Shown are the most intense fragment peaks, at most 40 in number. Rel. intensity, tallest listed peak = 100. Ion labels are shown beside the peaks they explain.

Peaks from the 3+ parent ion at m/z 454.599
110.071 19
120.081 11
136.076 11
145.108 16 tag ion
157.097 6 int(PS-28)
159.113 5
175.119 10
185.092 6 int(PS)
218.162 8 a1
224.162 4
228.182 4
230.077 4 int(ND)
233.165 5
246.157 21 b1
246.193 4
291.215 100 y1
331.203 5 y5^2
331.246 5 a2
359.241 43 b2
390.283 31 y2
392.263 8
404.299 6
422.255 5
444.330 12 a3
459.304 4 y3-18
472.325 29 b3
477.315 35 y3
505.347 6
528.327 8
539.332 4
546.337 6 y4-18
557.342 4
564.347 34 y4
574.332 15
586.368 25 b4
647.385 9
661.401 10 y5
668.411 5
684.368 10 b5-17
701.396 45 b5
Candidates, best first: {"[+144.1021]-TLLNDPSSVK[+144.1021]": "secure"}
Modifications: an iTRAQ 4-plex tag on the N-terminus and an iTRAQ 4-plex tag on K10
Monoisotopic mass: 1360.7806 Da
Bonds covered: 9 of 9
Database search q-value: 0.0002
Taxon: Mus musculus
Order not fixed by the main ion series: none

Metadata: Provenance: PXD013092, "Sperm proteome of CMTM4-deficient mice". Material from Mus musculus was analysed. Recorded for this sample: material: sperm; itraq mix: Cmtm4 knockout and wild type. Cleaved with trypsin. Note that the instrument was Q Exactive.